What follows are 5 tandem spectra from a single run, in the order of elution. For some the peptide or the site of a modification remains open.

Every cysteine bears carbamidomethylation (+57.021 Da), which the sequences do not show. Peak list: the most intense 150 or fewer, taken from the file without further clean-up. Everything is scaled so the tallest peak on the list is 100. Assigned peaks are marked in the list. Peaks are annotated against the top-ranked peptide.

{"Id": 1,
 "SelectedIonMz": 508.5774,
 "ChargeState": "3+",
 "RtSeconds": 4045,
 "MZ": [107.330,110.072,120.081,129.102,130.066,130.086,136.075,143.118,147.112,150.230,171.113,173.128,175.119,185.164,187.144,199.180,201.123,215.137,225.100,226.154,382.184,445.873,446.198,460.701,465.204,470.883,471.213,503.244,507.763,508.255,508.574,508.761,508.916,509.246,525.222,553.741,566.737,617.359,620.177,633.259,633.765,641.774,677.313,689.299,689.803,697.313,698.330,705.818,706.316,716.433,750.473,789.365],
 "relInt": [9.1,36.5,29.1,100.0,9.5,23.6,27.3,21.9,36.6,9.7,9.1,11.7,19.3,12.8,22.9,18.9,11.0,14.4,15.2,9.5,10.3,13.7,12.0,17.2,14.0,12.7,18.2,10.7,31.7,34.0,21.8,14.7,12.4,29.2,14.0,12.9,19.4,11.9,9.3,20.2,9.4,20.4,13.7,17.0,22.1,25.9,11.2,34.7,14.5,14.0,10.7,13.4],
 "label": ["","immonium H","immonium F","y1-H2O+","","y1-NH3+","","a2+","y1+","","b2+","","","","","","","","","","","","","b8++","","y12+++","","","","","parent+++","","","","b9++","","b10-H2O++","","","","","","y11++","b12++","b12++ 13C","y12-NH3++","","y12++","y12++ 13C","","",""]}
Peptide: IGHFANIEETLNK plus a calcium ion in place of two protons (+37.947 Da), site not determined [35%]
Measured neutral mass: 1522.710 Da

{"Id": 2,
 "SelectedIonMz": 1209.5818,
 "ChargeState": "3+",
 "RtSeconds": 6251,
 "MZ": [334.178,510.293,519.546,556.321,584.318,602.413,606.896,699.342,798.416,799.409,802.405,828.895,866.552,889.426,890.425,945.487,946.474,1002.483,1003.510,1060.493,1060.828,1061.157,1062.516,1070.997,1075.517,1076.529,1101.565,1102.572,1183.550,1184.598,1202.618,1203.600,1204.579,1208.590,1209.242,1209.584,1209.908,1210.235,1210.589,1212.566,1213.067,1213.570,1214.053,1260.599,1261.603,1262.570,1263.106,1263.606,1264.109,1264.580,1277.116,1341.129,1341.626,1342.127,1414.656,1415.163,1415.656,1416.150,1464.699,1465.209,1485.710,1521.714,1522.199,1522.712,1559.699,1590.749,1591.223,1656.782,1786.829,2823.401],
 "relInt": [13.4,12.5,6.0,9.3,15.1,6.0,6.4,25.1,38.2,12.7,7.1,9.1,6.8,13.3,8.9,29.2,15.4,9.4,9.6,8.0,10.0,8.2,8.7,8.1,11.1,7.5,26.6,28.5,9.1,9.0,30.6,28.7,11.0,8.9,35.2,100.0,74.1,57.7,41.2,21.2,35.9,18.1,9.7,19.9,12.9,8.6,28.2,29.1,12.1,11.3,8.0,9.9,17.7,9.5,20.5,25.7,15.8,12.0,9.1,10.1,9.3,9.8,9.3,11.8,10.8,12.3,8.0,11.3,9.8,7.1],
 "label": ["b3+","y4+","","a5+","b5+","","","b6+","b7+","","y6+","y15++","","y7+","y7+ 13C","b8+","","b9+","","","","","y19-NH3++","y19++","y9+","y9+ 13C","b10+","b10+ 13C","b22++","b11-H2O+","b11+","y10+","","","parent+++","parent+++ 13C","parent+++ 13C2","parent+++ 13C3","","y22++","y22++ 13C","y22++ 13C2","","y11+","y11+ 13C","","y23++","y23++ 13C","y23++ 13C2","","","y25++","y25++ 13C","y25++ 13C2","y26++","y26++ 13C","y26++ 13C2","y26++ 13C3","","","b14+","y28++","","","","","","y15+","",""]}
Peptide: YGLIHDVFGVTPADQNIEASTHGQSVSYEYISK picked at isotope +1 [80%]; YGLIHDVFGVTPADQN[+0.9840]IEASTHGQSVSYEYISK [5%]
Measured neutral mass: 3625.724 Da (M+1 peak)

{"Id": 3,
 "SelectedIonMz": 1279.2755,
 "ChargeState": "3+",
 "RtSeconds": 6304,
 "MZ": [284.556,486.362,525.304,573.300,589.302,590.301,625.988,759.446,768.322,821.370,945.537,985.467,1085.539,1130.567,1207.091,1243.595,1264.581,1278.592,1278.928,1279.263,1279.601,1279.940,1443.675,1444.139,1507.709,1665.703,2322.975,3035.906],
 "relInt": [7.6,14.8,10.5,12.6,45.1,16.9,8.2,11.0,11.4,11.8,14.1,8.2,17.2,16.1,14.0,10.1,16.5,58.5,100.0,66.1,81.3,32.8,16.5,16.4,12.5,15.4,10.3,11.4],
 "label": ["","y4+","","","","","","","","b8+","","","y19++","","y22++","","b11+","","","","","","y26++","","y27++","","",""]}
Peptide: ALGSEEAYKWESAGADGYTIEQ[+0.9840]CEKDSVGTDIILK picked at isotope +1 [55%]; ALGSEEAYKWESAGADGYTIEQCEKDSVGTDIILK picked at isotope +2 [5%]
The extra dalton could be deamidation or an isotope peak.
Measured neutral mass: 3834.805 Da (M+1 peak)

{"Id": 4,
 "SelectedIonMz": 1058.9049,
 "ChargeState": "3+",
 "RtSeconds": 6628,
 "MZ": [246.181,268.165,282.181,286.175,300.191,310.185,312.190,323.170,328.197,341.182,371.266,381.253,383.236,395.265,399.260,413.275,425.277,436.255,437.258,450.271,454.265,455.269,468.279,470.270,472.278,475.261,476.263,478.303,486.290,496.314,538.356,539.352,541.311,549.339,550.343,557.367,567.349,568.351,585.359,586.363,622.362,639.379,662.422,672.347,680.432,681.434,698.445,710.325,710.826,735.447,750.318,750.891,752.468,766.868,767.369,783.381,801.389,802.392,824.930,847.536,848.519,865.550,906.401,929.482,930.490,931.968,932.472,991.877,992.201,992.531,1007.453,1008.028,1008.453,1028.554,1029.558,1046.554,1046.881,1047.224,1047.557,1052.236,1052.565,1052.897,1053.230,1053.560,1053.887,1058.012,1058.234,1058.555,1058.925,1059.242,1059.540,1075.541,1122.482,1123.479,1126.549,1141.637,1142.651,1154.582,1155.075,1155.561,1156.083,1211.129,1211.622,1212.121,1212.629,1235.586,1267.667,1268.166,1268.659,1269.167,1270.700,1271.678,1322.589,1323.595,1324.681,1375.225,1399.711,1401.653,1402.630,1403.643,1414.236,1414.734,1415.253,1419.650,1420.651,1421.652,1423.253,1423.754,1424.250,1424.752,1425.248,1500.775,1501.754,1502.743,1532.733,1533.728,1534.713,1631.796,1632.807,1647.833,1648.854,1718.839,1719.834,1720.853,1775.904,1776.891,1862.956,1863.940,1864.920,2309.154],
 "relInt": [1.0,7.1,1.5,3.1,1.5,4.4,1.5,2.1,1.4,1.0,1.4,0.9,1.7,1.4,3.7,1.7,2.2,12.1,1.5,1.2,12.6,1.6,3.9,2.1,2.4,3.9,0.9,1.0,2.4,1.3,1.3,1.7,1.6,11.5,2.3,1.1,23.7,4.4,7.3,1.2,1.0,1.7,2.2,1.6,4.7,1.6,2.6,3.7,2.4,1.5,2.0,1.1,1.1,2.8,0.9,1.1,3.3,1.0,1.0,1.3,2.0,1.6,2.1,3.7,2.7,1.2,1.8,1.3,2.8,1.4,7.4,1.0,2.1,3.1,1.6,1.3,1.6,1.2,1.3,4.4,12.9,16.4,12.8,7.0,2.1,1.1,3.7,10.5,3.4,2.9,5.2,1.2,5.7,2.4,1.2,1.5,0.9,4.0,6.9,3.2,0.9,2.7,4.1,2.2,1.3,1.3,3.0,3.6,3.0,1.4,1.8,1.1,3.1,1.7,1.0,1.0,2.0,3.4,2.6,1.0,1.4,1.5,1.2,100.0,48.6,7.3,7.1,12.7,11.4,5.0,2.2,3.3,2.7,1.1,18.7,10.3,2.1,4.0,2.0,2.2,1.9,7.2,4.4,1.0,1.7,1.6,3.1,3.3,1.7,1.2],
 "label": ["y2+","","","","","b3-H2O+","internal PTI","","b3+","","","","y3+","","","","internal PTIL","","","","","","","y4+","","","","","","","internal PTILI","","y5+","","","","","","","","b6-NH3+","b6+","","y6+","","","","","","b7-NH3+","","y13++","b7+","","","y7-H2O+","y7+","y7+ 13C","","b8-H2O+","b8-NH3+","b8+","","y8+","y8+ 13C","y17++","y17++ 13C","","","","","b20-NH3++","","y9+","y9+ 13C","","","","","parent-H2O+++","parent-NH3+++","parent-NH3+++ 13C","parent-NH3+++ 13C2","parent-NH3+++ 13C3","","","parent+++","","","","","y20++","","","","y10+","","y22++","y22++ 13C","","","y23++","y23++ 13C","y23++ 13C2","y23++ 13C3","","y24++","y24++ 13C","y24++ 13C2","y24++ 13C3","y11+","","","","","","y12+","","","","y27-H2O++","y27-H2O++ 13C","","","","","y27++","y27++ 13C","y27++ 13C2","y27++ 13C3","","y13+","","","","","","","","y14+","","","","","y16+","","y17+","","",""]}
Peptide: QAKPTILIGTSTVSGAFTEEIVKEMASHVK picked at isotope +2 [99%]
Molecular formula: C140H234N36O45S; Calculated monoisotopic mass: 3171.6850 Da; Bonds covered: 20 of 29; Measured neutral mass: 3173.693 Da (M+2 peak)

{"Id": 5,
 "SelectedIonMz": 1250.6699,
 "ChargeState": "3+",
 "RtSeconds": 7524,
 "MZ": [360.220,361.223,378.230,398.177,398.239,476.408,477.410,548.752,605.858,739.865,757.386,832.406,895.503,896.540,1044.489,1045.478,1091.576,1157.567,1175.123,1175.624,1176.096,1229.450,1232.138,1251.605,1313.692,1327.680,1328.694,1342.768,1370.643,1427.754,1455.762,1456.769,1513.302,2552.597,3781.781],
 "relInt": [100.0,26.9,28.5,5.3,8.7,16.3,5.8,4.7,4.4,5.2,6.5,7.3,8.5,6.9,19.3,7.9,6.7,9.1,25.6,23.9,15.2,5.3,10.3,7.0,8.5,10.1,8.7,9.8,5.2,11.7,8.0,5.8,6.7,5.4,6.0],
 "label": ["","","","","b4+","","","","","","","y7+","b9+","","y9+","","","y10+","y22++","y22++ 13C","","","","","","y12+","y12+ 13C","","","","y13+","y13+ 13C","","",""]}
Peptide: GVQLVLDAVLDYLPAPTDVEAIKGILPDSNEEVVR picked at isotope +2 [55%]; GVQ[+0.9840]LVLDAVLDYLPAPTDVEAIKGILPDSNEEVVR picked at isotope +1 [5%]
The extra dalton could be deamidation or an isotope peak.
Measured neutral mass: 3748.988 Da (M+2 peak)

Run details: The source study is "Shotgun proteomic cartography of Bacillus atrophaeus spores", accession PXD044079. The sample is from Bacillus atrophaeus ATCC 9372. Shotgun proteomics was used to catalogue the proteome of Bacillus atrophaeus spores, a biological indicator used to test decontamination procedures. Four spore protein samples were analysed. Conditions of this sample: strain: ATCC 9372; material: spores; extract: SDS-PAGE single band, trypsin digest. Protein cleavage by trypsin. Tandem mass spectra were obtained on Q Exactive HF.